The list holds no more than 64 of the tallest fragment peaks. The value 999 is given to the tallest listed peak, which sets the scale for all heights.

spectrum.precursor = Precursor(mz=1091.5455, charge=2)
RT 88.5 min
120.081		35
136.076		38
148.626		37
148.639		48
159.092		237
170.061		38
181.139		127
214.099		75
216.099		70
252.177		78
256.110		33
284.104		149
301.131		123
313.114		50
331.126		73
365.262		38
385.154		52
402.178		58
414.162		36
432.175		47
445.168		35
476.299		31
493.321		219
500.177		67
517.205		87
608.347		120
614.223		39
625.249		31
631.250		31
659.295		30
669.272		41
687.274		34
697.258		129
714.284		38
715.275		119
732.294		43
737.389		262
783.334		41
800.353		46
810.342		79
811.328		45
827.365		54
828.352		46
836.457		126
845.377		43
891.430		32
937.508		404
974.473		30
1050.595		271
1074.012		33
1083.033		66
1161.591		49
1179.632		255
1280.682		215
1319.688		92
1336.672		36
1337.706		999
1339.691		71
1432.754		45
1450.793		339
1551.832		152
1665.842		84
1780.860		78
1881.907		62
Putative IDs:
  WNTDNTLGTEITVEDQLAR(+6.02) | confident
Mass error: +5.5 ppm | Intensity explained: 80% | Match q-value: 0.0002 | Protein match: Non-selective voltage-gated ion channel VDAC1 (VDAC1, P21796) | Protein positions: 75-93 | Organism: Homo sapiens
Interpreted peaks:
* 159.092 = imm W
* 181.139 = y1
* 216.099 = int NT
* 252.177 = y2
* 284.104 = b2-NH3
* 301.131 = b2
* 313.114 = int NTD-H2O
* 331.126 = int NTD
* 365.262 = y3
* 385.154 = b3-NH3
* 402.178 = b3
* 432.175 = int TDNT
* 445.168 = int NTDN
* 476.299 = y4-NH3
* 493.321 = y4
* 500.177 = b4-NH3
* 517.205 = b4
* 608.347 = y5
* 614.223 = b5-NH3
* 631.250 = b5
* 714.284 = b6-H2O
* 715.275 = b6-NH3
* 732.294 = b6
* 737.389 = y6
* 827.365 = b7-H2O
* 828.352 = b7-NH3
* 836.457 = y7
* 845.377 = b7
* 937.508 = y8
* 1050.595 = y9
* 1083.033 = parent-NH3²⁺
* 1179.632 = y10
* 1280.682 = y11
* 1319.688 = y12-H2O
* 1337.706 = y12
* 1450.793 = y13
* 1551.832 = y14

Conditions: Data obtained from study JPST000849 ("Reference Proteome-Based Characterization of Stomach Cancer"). The sample is from Homo sapiens. Protease: trypsin. Setup: Q Exactive, HCD.